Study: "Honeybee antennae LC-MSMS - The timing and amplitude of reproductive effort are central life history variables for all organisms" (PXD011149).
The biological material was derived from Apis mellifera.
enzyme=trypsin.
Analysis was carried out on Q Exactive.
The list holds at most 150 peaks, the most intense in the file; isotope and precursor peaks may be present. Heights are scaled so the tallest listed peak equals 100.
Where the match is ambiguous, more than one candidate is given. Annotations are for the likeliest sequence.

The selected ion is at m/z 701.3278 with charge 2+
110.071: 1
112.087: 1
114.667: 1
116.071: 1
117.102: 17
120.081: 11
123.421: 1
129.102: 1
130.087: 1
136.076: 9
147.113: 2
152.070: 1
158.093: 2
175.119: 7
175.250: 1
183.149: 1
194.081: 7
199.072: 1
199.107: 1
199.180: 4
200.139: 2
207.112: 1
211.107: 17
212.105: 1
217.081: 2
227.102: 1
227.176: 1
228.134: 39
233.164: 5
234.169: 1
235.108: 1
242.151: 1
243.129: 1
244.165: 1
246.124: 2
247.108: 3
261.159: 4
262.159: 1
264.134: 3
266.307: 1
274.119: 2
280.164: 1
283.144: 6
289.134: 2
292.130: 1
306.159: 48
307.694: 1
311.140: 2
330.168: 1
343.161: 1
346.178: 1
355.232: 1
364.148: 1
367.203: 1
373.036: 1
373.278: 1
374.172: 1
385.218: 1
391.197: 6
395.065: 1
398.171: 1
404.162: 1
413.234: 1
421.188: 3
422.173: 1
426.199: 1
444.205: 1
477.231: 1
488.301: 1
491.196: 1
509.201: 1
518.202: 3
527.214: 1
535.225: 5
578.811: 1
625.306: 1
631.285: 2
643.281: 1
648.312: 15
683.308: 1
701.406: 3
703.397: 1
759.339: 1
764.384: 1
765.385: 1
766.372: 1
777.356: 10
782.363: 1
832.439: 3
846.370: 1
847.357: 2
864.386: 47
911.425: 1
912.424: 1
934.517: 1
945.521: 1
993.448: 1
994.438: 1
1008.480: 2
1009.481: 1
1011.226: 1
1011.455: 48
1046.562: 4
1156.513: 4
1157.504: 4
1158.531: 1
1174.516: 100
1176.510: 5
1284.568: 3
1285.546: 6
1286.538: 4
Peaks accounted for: imm R-NH3 (112.087); imm F (120.081); imm Y (136.076); y1-NH3 (158.093); y1 (175.119); internal SE-H2O (199.072); a2 (200.139); internal FS-CO (207.112); b2-NH3 (211.107); internal SE (217.081); b2 (228.134); internal FS (235.108); internal QY-CO (264.134); internal YF-CO (283.144); y2-NH3 (289.134); internal QY (292.130); y2 (306.159); internal YF (311.140); internal SEL (330.168); internal LND (343.161); internal FSE (364.148); b3-NH3 (374.172); b3 (391.197); internal YFS (398.171); y3-NH3 (404.162); y3 (421.188); internal SELN (444.205); internal FSEL (477.231); y4-NH3 (518.202); internal YFSE (527.214); y4 (535.225); y5-NH3 (631.285); y10-NH3++ (643.281); y5 (648.312); y6-H2O (759.339); y6 (777.356); y7-H2O (846.370); y7-NH3 (847.357); y7 (864.386); y8-H2O (993.448); y8 (1011.455); y9-H2O (1156.513); y9 (1174.516); y10-H2O (1284.568); y10-NH3 (1285.546); y10-NH3 M+1 (1286.538)
Putative peptide: VQYFSELNDMR - 99%
Matched intensity: 81%
Backbone bonds with an ion: 9 of 10
From protein: Myosin heavy chain, muscle isoform X4 (LOC409843, A0A7M7IRI9)
Neutral mass: 1400.641 Da
Apparently also in the isolation window: LLQTLENTDLIK/2 at m/z 700.90, with y1 (147.113); b2 (227.176); b3 (355.232); y3 (373.278); y6 (703.397); y7 (832.439); y8 (945.521)